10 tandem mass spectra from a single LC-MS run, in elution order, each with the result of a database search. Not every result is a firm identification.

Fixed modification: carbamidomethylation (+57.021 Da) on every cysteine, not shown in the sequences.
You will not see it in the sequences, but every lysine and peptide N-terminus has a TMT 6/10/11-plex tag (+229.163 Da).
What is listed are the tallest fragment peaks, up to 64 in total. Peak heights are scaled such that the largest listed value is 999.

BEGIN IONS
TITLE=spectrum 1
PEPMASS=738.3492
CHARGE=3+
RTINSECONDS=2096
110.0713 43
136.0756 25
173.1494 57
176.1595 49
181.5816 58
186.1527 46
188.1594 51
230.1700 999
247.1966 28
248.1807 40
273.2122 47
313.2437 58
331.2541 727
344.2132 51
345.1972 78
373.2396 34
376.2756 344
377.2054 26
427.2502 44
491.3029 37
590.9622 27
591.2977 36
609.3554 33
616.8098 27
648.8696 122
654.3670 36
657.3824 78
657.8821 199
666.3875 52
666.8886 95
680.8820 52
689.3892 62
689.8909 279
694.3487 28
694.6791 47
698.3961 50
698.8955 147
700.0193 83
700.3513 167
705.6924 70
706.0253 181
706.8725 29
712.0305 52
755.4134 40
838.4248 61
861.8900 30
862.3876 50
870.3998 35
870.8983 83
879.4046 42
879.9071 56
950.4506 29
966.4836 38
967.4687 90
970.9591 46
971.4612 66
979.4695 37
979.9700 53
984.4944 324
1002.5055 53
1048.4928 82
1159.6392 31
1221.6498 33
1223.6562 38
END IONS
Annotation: {"whole tag": 230.1700, "y1": 376.2756, "b1": 345.1972, "precursor-H3PO4³⁺": 705.6924, "y4": 755.4134, "y2": 491.3029, "y3": 654.3670, "b12-H3PO4²⁺": 870.3998, "Y immonium": 136.0756}
Likeliest peptide: DYNRRNNS[Phospho]ETYDK (confidence 65%) / DY[Phospho]NRRNNSETYDK (confidence 10%)

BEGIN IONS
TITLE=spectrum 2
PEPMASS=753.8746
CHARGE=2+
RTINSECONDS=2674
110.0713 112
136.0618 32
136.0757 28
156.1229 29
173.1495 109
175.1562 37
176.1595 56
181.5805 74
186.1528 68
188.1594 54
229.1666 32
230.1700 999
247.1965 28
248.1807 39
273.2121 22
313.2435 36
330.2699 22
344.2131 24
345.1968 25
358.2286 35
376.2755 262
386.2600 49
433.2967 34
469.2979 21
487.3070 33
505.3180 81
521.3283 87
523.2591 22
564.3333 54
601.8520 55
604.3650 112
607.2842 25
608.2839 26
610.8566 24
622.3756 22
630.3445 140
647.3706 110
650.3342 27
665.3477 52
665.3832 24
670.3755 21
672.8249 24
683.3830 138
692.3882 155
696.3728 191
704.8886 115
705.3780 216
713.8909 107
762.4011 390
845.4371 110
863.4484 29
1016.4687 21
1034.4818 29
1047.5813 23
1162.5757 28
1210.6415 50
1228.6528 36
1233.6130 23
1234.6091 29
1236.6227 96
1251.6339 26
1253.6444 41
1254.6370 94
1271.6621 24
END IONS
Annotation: {"whole tag": 230.1700, "y1": 376.2755, "y3": 604.3650, "y7": 1034.4818, "b1": 344.2131, "y7-H2O": 1016.4687}
Likeliest peptide: NEEGDENNK (confidence 30%)

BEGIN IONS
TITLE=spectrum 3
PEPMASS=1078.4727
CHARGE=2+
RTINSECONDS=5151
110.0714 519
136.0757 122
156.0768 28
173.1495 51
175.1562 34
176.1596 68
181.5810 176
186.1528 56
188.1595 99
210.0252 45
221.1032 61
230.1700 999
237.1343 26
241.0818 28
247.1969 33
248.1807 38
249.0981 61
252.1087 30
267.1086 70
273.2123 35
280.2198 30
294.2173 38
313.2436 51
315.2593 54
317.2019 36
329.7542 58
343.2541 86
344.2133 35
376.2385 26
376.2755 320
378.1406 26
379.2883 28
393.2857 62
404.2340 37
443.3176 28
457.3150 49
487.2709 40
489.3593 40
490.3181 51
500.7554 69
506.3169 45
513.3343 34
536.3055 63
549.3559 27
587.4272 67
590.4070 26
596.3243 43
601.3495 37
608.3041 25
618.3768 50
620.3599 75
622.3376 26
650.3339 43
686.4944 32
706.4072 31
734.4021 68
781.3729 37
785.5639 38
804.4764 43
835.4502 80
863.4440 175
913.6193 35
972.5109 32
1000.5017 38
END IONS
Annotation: none
Likeliest peptide: no confident match

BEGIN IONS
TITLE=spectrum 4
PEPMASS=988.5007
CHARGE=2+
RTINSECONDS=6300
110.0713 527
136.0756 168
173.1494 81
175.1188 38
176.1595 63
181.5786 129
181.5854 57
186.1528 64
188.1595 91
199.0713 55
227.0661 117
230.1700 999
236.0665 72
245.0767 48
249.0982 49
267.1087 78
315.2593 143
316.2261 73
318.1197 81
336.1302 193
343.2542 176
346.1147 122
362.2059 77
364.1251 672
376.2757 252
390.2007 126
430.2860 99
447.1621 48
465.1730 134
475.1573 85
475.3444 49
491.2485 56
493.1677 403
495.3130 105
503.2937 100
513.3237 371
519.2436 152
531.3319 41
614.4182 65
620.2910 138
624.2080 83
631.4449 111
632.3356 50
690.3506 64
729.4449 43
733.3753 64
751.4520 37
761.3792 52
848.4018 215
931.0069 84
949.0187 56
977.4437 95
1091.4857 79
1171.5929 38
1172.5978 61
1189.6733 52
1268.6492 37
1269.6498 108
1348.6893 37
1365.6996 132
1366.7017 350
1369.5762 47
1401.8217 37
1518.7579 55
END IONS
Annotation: none
Likeliest peptide: unassigned

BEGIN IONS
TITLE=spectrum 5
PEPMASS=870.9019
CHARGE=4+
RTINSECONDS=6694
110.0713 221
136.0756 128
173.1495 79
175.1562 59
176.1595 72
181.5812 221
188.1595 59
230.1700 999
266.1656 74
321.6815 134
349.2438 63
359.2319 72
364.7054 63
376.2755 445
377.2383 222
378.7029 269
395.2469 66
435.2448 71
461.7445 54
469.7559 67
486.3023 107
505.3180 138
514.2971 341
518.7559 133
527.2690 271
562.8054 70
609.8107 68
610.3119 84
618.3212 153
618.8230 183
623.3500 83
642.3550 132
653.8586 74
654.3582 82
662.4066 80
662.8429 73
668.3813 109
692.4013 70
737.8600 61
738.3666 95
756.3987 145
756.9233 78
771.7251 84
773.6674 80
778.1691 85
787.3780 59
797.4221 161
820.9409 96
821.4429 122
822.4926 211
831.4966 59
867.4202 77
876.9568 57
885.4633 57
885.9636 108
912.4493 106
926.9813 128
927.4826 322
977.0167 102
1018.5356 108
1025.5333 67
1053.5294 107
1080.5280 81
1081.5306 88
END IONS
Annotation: none
Likeliest peptide: no peptide assigned

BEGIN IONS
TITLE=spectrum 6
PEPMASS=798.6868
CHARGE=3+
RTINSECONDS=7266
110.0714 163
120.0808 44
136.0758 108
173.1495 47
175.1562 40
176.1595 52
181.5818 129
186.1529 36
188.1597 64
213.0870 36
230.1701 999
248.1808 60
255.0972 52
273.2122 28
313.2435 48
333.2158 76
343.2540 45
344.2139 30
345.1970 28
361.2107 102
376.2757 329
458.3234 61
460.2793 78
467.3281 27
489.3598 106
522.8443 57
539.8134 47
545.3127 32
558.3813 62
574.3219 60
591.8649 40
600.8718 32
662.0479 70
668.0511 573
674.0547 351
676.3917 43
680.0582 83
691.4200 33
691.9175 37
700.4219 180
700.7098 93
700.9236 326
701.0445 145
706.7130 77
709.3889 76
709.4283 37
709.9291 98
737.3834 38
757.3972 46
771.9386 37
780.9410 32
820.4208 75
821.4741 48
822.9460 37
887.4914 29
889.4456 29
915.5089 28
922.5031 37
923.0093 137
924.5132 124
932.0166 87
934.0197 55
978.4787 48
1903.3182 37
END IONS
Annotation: none
Likeliest peptide: none found

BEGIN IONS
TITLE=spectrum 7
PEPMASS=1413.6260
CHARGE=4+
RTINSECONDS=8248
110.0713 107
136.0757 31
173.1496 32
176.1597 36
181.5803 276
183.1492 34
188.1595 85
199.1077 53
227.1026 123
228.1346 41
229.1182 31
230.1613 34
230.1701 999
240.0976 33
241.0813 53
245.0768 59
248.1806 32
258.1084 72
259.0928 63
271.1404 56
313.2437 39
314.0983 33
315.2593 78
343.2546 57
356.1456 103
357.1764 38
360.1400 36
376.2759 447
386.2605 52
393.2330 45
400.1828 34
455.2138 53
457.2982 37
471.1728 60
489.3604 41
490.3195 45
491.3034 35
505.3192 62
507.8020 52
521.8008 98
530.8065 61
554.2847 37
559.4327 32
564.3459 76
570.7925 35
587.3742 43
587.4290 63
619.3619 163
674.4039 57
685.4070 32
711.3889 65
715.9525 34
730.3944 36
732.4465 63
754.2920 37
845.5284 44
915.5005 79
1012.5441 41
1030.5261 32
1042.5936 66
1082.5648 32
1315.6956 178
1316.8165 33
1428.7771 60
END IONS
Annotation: none
Likeliest peptide: unassigned

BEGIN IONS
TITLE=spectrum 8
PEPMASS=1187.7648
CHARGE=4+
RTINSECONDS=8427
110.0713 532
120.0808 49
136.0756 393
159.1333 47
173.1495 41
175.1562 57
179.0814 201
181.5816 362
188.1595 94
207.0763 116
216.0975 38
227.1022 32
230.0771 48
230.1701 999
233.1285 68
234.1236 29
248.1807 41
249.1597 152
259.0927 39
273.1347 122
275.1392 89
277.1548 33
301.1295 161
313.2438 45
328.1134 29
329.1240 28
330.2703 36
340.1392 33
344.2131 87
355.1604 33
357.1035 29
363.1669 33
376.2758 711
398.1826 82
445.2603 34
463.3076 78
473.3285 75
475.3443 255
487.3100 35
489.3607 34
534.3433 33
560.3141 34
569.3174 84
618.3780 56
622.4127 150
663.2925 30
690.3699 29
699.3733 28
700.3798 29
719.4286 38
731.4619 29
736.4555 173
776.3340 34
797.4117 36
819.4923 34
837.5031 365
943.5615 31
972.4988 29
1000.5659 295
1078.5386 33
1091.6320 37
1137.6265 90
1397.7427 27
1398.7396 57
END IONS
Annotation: none
Likeliest peptide: no confident match

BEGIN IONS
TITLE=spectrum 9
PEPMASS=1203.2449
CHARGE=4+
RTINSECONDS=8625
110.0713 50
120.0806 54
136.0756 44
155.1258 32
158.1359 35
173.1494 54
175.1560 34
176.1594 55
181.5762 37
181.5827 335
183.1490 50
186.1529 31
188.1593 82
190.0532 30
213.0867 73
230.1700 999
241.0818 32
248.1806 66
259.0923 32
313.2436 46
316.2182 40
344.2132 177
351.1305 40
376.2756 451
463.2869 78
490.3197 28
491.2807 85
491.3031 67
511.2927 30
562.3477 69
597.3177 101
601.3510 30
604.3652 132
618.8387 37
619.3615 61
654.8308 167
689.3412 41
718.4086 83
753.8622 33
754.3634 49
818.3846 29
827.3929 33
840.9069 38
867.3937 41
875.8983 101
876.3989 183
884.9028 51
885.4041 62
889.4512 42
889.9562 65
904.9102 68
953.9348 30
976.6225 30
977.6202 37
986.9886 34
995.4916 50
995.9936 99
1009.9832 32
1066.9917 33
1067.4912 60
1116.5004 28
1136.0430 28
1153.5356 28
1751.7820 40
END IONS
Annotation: none
Likeliest peptide: no reliable match

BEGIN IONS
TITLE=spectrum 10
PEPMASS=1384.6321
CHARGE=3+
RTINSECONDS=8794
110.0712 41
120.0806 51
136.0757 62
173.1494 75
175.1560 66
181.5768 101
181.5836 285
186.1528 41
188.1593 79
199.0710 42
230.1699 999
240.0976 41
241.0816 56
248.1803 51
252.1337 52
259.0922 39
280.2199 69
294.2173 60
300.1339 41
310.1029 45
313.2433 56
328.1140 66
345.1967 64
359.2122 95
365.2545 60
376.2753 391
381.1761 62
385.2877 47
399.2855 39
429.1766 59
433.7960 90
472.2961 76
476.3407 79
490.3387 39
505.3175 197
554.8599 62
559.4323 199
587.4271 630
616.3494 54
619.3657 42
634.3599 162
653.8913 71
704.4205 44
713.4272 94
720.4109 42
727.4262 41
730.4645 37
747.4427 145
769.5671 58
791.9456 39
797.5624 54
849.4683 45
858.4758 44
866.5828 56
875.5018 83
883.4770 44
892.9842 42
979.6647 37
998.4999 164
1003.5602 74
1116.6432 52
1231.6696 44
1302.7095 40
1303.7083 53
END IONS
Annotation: none
Likeliest peptide: unknown

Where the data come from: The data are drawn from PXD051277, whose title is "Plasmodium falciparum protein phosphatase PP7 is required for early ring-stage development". Sample from Plasmodium falciparum 3D7. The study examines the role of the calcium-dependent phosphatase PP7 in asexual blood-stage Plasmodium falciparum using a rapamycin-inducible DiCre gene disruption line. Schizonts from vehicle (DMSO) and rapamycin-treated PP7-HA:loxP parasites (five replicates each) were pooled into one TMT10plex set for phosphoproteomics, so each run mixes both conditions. Sample conditions: strain: 3D7 DiCre PP7-HA:loxP; material: schizonts (saponin-lysed parasite pellet); medium: RPMI 1640 with Albumax II in human erythrocytes; extract: SMOAC phosphopeptide enrichment, basic reversed-phase fractionation; tmt channels: vehicle (DMSO) vs rapamycin-induced PP7 disruption, 5 each; fraction: fraction 4. Digested with trypsin. Data were collected with HCD fragmentation on Orbitrap Eclipse.